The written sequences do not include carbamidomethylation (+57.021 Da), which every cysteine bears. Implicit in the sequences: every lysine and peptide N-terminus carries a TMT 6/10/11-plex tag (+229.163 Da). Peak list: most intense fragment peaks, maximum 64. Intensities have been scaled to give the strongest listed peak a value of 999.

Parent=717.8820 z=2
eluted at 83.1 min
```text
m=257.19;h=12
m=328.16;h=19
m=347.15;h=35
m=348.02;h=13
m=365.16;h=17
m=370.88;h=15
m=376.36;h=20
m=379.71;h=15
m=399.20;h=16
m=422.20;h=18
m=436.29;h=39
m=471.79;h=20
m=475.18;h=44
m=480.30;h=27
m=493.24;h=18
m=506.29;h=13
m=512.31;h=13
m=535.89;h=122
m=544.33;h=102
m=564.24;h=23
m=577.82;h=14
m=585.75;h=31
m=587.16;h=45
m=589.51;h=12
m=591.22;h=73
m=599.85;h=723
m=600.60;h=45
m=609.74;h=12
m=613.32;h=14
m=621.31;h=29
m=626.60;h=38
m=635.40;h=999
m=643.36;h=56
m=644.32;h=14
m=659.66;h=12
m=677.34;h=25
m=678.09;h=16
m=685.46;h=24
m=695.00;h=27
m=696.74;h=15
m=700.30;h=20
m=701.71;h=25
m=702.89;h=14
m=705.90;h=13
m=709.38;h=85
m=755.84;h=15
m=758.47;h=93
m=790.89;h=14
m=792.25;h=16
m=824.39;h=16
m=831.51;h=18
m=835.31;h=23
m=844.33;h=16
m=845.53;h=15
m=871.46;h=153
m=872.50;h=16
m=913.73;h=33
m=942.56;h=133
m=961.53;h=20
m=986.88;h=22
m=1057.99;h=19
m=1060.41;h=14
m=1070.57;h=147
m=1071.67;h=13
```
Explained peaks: 564.24 is y5; 677.34 is y6 +I; 643.36 is b3 +LYH; 758.47 is b4 +D; 871.46 is b5 +I; 942.56 is b6 +A; 471.79 is b6^2+; 1070.57 is b7 +Q; 535.89 is b7^2+; 599.85 is b8^2+ +Q; 635.40 is b9^2+ +A; 347.15 is y3-H2O; 475.18 is y4-H2O; 644.32 is b3 iso1; 872.50 is b5 iso1; 1071.67 is b7 iso1
Peptide matches:
  LYHDIAQQAF, probability 99%
Molecular formula: C64[13C]4H100N15[15N]O18 | Precursor mass error: -0.8 ppm | Intensity explained: 69% | Bond coverage: 7 of 9 | Specificity: one end was not made by the enzyme

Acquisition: The sample is from Homo sapiens. Recorded for this sample: fraction: 5. Digestion: trypsin. Instrument: Orbitrap Fusion Lumos (fragmentation by CID). Fragment m/z values are accurate only to about 0.5.